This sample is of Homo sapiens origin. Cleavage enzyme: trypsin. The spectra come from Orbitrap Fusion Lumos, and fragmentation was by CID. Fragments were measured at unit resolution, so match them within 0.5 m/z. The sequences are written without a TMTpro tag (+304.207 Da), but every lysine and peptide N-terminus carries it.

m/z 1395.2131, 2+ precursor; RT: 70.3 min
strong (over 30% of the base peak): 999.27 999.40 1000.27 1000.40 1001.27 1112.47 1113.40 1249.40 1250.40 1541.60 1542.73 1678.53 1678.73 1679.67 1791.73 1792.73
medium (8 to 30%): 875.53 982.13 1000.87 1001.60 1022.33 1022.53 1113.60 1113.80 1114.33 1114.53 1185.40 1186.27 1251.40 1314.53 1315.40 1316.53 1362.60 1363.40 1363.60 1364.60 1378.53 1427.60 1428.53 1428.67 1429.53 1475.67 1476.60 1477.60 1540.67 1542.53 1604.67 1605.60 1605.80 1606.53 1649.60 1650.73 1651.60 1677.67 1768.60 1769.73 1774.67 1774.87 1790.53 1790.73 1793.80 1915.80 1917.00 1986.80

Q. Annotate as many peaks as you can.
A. 999.27 is y8 | 1112.47 is y9 | 1249.40 is y10 | 1362.60 is y11 | 1475.67 is y12 | 1604.67 is y13 | 1022.33 is b6 | 1185.40 is b7 | 1314.53 is b8 | 1427.60 is b9 | 1540.67 is b10 | 1677.67 is b11 | 1790.73 is b12 | 875.53 is b5 or y14-H2O++ | 1605.60 is y13 isotope

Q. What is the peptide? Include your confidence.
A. EQQNAFYEILHLPNLNEEQR (prob. 99%)

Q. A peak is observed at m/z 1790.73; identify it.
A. m/z 1790.73 is due to b12, that is, the first 12 residues (EQQNAFYEILHL), charge 1+.